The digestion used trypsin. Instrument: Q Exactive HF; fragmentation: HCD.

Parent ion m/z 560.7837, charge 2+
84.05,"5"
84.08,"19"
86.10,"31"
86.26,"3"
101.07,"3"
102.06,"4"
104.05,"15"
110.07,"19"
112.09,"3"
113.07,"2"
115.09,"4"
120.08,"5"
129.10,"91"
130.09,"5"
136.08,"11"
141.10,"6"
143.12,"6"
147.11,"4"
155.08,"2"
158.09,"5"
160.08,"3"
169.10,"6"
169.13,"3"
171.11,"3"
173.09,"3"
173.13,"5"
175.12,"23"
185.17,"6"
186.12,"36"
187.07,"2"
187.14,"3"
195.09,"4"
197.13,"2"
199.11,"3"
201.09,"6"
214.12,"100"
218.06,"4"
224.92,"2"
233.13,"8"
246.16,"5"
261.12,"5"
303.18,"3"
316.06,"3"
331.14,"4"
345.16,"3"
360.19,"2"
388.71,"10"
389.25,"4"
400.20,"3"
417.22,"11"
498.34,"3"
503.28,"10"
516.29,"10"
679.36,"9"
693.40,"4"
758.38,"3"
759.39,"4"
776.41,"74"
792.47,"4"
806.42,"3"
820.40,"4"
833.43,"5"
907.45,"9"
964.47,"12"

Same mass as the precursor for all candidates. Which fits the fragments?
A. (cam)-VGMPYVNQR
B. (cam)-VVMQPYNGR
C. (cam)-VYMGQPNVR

Answer: A
Matched b and y ions per candidate: 11 for A, 2 for B and 2 for C.

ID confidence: fairly high
Assignments: 175.12 y1, 303.18 y2, 417.22 y3, 516.29 y4, 679.36 y5, 776.41 y6, 388.71 y6²⁺, 907.45 y7, 964.47 y8, 214.12 b2, 345.16 b3, 158.09 y1-NH3, 400.20 y3-NH3, 129.10 a1, 186.12 a2, 233.13 PY-CO internal, 261.12 PY internal, 360.19 PYV internal, 84.05 imm Q-NH3, 101.07 imm Q, 104.05 imm M, 112.09 imm R-NH3, 136.08 imm Y